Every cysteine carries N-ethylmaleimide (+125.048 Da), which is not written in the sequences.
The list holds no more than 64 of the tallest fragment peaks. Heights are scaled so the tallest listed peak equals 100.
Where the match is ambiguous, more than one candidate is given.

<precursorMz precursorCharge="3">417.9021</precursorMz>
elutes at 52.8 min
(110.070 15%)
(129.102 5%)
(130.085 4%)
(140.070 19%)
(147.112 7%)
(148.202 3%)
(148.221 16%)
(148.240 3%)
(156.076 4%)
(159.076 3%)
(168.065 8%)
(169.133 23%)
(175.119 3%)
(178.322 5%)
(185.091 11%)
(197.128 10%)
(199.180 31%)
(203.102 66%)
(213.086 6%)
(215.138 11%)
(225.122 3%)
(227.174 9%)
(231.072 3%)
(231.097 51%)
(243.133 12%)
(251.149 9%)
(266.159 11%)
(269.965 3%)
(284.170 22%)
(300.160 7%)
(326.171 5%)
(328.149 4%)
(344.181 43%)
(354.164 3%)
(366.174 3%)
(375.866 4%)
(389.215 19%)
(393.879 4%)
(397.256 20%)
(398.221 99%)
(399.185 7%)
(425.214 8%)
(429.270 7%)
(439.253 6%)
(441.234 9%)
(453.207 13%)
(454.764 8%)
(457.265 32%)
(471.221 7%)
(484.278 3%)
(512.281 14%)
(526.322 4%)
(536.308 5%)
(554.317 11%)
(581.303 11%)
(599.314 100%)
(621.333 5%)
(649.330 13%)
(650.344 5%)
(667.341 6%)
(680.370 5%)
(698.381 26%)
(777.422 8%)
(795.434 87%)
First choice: TELLPVSDLHK (confidence 99%)
Formula: C56H94N14O18
Error: -2.1 ppm
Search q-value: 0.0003
Residues the ladder does not order: T1-E2
Annotated peaks: 599.314 [y5] | 398.221 [y7 2+] | 795.434 [y7] | 203.102 [a2] | 231.097 [b2] | 344.181 [b3] | 457.265 [b4] | 199.180 [internal-LL-CO] | 698.381 [y6] | 169.133 [internal-PV-CO] | 284.170 [y2] | 397.256 [y3] | 389.215 [y7-H2O 2+] | 110.070 [Imm-H] | 512.281 [y4] | 649.330 [internal-PVSDLH] | 453.207 [internal-SDLH] | 243.133 [internal-EL] | 581.303 [y5-H2O] | 554.317 [b5] | 215.138 [internal-EL-CO] | 266.159 [y2-H2O] | 197.128 [internal-PV] | 251.149 [internal-LH] | 227.174 [internal-LL] | 777.422 [y7-H2O] | 454.764 [y8 2+] | 300.160 [y5 2+] | 429.270 [a4] | 399.185 [internal-PVSD] | 147.112 [y1] | 213.086 [b2-H2O] | 439.253 [b4-H2O] | 129.102 [y1-H2O] | 326.171 [b3-H2O] | 536.308 [b5-H2O] | 680.370 [y6-H2O] | 130.085 [y1-NH3] | 526.322 [a5] | 225.122 [internal-EL-H2O] | 366.174 [internal-DLH]

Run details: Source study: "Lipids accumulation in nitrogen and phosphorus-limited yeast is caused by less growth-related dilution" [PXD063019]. Organisms in this study: Yarrowia lipolytica and Rhodotorula toruloides. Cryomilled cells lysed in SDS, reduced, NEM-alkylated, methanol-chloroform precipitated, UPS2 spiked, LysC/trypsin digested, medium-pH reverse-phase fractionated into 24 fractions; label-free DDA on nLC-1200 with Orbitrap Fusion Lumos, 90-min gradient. The sample: strain: IFO0880; material: cells; method: label-free data-dependent acquisition, Orbitrap Fusion Lumos. The proteins underwent trypsin digestion. The fragmentation method was HCD.